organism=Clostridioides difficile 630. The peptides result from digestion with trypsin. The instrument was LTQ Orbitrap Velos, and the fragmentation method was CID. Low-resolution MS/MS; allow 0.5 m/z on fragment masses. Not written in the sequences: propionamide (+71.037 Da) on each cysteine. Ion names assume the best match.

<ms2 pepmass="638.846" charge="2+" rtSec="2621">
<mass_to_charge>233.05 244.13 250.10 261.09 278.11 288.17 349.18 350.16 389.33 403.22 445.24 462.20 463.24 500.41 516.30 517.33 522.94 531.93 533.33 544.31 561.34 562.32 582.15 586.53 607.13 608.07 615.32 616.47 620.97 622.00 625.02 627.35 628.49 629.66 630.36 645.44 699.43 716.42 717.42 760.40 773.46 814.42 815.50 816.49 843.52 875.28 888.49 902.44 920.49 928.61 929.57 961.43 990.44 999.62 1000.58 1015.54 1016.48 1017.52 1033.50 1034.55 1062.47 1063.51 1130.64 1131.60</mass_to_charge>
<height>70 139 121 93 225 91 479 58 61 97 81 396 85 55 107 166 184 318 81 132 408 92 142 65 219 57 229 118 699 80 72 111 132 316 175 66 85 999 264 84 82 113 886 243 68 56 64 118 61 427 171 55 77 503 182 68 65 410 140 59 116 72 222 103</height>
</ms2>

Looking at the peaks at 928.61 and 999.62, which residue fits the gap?
The observed gap, 71.01, agrees with the residue mass of alanine (A), 71.04.

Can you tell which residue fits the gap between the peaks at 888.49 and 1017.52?
Here the gap is 129.03, a match for glutamate (E) with its residue mass of 129.04.

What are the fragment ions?
a2 250.10 | b2-NH3 261.09 | b2 278.11 | b3 349.18 | b3 isotope 350.16 | y3 389.33 | b4-NH3 445.24 | b4 462.20 | b4 isotope 463.24 | y4 517.33 | a5 533.33 | b5-NH3 544.31 | b5 561.34 | b5 isotope 562.32 | y10^2+ 582.15 | b6-NH3 615.32 | b6-NH3 isotope 616.47 | y5-H2O 627.35 | prec-H2O^2+ 629.66 | y5 645.44 | y6-NH3 699.43 | y6 716.42 | y6 isotope 717.42 | b7 760.40 | y7 815.50 | y7 isotope 816.49 | b8 888.49 | y8 928.61 | y8 isotope 929.57 | y9 999.62 | y9 isotope 1000.58 | b9 1017.52 | b10 1130.64 | b10 isotope 1131.60

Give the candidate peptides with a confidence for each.
NYALVAQQELK (high)

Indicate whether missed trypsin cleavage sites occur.
No.

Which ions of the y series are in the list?
y3, y4, y5, y6, y7, y8, y9 and y10.

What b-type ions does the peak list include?
b2, b3, b4, b5, b7, b8, b9 and b10.